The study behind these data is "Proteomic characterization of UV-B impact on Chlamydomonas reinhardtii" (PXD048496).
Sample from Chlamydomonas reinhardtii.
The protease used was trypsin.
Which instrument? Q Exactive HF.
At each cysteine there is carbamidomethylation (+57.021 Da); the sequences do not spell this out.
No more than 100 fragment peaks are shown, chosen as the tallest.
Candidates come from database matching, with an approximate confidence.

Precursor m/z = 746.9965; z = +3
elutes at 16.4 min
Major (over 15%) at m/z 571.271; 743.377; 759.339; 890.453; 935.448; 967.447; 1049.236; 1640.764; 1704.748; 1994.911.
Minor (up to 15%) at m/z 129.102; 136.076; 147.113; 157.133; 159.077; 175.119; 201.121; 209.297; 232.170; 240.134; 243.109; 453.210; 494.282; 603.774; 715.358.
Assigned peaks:
1704.748 → y15+
1640.764 → y15-CH4SO+
967.447 → y18++
494.282 → y3+
175.119 → y1+
159.077 → b2+
136.076 → imm(Y)
Putative peptide: TGM(+15.99)TGAPVSTDGFM(+15.99)SSADYRR, 0.90
Calculated mass: 2237.9681 Da; Matched intensity: 45%; Bond coverage: 5 of 20; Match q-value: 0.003; From protein: RNA helicase (CHLRE_01g021600v5, A0A2K3E652); Order taken from the database: T1-G2, T4-A6, P7-D18, Y19-R20